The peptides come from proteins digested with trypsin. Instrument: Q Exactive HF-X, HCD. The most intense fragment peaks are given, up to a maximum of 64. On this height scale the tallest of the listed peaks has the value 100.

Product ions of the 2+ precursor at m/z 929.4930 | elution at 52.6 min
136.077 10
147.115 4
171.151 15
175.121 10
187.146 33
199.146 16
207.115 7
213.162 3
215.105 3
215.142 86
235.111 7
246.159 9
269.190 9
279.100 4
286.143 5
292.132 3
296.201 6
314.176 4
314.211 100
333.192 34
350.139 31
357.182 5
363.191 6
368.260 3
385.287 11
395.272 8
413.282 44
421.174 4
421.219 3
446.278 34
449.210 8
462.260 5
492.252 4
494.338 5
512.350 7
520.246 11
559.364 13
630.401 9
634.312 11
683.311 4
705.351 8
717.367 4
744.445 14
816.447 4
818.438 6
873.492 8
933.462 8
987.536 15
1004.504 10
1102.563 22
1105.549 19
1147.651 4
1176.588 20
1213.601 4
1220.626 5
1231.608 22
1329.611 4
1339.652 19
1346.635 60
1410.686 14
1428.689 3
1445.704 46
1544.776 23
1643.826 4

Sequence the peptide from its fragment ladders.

Converting the precursor at m/z 929.4930 (2+) to neutral mass gives 1856.971 Da.

y-ion series, C-terminus onward, starting at 19.018 (water plus a proton):
y1 175.121: +156.103 = R
y2 246.159: +71.038 = A
y3 333.192: +87.033 = S
y4 446.278: +113.086 = L/I
y5 559.364: +113.086 = L/I
y6 630.401: +71.037 = A
y7 744.445: +114.044 = N
y8 873.492: +129.047 = E
y9 987.536: +114.044 = N
y10 1102.563: +115.027 = D
y11 1231.608: +129.045 = E
y12 1346.635: +115.027 = D
y13 1445.704: +99.069 = V
y14 1544.776: +99.072 = V
Whole peptide (MH+) minus the last y ion: 313.20 = a gap of unknown composition

b series, read from the N-terminus, starting from a proton (1.007):
b2 215.142: +214.135 = a gap, perhaps L/I + T
b3 314.211: +99.069 = V
b4 413.282: +99.071 = V
b5 512.350: +99.068 = V

Reading, N- to C-terminus: [gap 214.135]VVVDEDNENALLSAR (unresolved stretches are given as masses). L = Leu or Ile.

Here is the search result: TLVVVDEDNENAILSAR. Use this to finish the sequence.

214.135: TL, 214.132 by calculation
The peptide's calculated mass is 1856.948 Da.

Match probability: 0.99
Peaks accounted for:
171.151  int. VV-CO
175.121  y1+
187.146  a2+
199.146  int. VV
213.162  int. LV
215.105  int. VD
215.142  b2+
246.159  y2+
296.201  b3-H2O+
314.176  int. VVD
314.211  b3+
333.192  y3+
385.287  a4+
395.272  b4-H2O+
413.282  b4+
446.278  y4+
494.338  b5-H2O+
512.350  b5+
559.364  y5+
630.401  y6+
744.445  y7+
873.492  y8+
987.536  y9+
1102.563  y10+
1213.601  y11-H2O+
1231.608  y11+
1329.611  y12-NH3+
1346.635  y12+
1428.689  y13-NH3+
1445.704  y13+
1544.776  y14+
Further peaks fit a co-eluting peptide: AYDVAYATADLAGDVTDK/2 at m/z 929.95, with y1+ 147.115, b2+ 235.111, b3+ 350.139, y3+ 363.191, b4+ 449.210, y4+ 462.260, b5+ 520.246, y6+ 634.312, b6+ 683.311, y7+ 705.351, y8+ 818.438, y9+ 933.462, y10+ 1004.504, y11+ 1105.549, y12+ 1176.588, y13+ 1339.652, y14+ 1410.686